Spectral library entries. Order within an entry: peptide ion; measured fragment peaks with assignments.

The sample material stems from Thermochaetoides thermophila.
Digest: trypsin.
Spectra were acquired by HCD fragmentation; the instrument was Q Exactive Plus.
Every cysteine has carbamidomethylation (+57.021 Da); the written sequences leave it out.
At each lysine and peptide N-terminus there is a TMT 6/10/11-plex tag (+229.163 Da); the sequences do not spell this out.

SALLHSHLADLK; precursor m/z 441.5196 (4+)
110.071;55 imm. H
179.093;6
197.103;10 int(HS-CO)
201.123;6
207.087;4 int(HS-H2O)
223.155;3 int(LH-CO)
225.098;15 int(HS)
230.170;18 whole tag
248.180;3
251.150;5 int(LH)
314.135;3
316.525;15
317.202;5 b1
325.857;7 b7^3+
326.135;3
338.182;6 int(LHS)
354.220;3
360.244;5 a2
362.156;4 int(HSH)
375.272;4
376.237;11 b5^2+
376.275;100 y1
383.214;4
388.239;33 b2
403.270;3
405.755;3
410.747;10 b6-H2O^2+
419.753;18 b6^2+
425.573;9 b10^3+
437.214;6 int(HLAD)
444.301;13
463.287;3 y6^2+
465.279;23
473.328;8 a3
474.284;50
475.241;3 int(LHSH)
479.276;28 b7-H2O^2+
488.282;41 b7^2+
489.291;6
489.359;50 y2
501.323;50 b3
504.331;3
524.246;5
530.826;6
544.824;10 b8^2+
555.876;4
575.332;4 y8^2+
580.343;4 b9^2+
586.374;3 y3-H2O
597.346;4
604.386;48 y3
614.408;37 b4
637.856;20 b10^2+
654.439;3
657.414;3 y4-H2O
661.304;4
668.384;4
675.424;20 y4
723.471;4 a5
751.466;16 b5
788.508;6 y5
810.503;3 a6
820.488;10 b6-H2O
838.499;19 b6
Reliability: 99%

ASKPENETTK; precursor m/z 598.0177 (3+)
110.070;7
149.514;6
149.520;5
149.526;6
149.532;6
149.538;13
149.545;24
149.551;26
149.558;55
149.565;21
149.571;17
149.578;11
149.584;8
149.602;5
173.465;25
175.118;15
230.170;39 whole tag
248.180;29
301.205;9 b1
359.254;7
373.253;9 b3^2+
376.274;11 y1
411.217;6
486.298;16 b5^2+
489.757;6
520.271;19
520.825;6
543.317;7 b6^2+
543.819;11
545.798;5
546.302;16
548.811;8
565.820;23
568.306;9
576.309;8
578.369;10 y3
579.270;7
580.282;12
583.342;8
589.315;18
589.809;21
592.015;14 precursor-H2O^3+
592.342;33 precursor-NH3^3+
594.346;7
607.839;14 b7^2+
631.345;8
658.366;6 b8^2+
702.907;7 y8^2+
717.897;5
718.395;6
746.423;8 y9^2+
746.923;10 y9^2+ 13C
781.941;25
795.951;6
809.450;6
809.956;9
810.454;16
817.461;30
817.960;100
819.465;98
821.453;9 y5
993.527;10
1047.548;20 y7
1483.811;7
Reliability: 99%

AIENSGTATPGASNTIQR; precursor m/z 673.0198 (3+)
110.071;4
155.081;6 int(PG)
173.091;3 int(TA)
173.460;5
173.470;26
175.119;9 y1
226.118;3 int(PGA)
228.097;3
230.170;16 whole tag
248.180;9
301.207;5 b1
358.227;3
363.701;5
376.274;3
414.289;11 b2
416.261;4 y3
434.225;5
442.737;8
451.744;3
464.258;6
472.250;14 y9^2+
515.286;3
517.308;3 y4
528.778;3
543.332;13 b3
574.341;4
602.334;4
617.346;3
631.351;5 y5
640.393;4
650.337;4
650.897;3
651.411;8
651.910;66
657.375;21 b4
664.401;5
664.899;43
681.833;3
704.412;4
718.381;11 y6
744.408;11 b5
784.405;3 b6-NH3
789.420;10 y7
801.429;18 b6
817.491;3
846.440;30 y8
858.456;5
874.484;5 a7
884.464;16 b7-H2O
902.476;15 b7
925.480;4 y9-H2O
926.470;6 y9-NH3
943.493;100 y9
955.502;5 b8-H2O
973.512;14 b8
1000.521;4
1044.542;8 y10
1056.550;4 b9-H2O
1074.559;7 b9
1145.689;6
1147.694;6
1187.583;4
1188.692;5
1190.701;5
Reliability: 99%